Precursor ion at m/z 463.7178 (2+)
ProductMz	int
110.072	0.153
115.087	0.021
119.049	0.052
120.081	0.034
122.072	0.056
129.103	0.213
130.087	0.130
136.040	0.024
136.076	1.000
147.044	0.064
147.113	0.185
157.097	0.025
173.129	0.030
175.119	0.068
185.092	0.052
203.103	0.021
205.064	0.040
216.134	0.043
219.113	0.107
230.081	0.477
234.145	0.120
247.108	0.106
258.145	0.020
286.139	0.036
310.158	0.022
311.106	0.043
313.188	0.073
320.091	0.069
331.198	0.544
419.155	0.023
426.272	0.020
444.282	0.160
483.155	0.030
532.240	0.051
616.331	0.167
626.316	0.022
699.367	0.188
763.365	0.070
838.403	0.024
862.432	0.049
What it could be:
#1 YM[Oxidation]GDLPSK: 0.99
Monoisotopic mass: 925.4215 Da
Error: -0.5 ppm
Backbone bonds with an ion: 6 of 7
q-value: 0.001
Observed mass: 925.421 Da
Stretches of unproven order: G3-D4
Peak identities: 129.10 y1-H2O, 130.09 y1-NH3, 136.08 Imm-Y, 147.11 y1, 157.10 PS-CO internal, 185.09 PS internal, 205.06 M[Oxidation]G internal, 216.13 y2-H2O, 234.15 y2, 247.11 b2-CH4SO, 286.14 GDL internal, 311.11 b2, 313.19 y3-H2O, 320.09 M[Oxidation]GD internal, 331.20 y3, 419.16 b4-CH4SO, 426.27 y4-H2O, 444.28 y4, 483.16 b4, 532.24 b5-CH4SO, 616.33 y6, 699.37 y7-CH4SO, 763.37 y7

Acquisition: The study covers Spodoptera frugiperda and Trichoplusia ni. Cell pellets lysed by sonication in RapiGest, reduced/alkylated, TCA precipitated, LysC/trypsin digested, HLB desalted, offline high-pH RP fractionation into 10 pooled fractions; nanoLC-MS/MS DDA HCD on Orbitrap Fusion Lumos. Recorded for this sample: strain: Sf21; material: cells; extract: tryptic peptides, high pH reversed-phase prefractionated; method: MaxQuant Andromeda peak list, HCD FTMS. Cleaved with trypsin. The peak lists were processed by MaxQuant, which moves fragments of known charge to their 1+ m/z.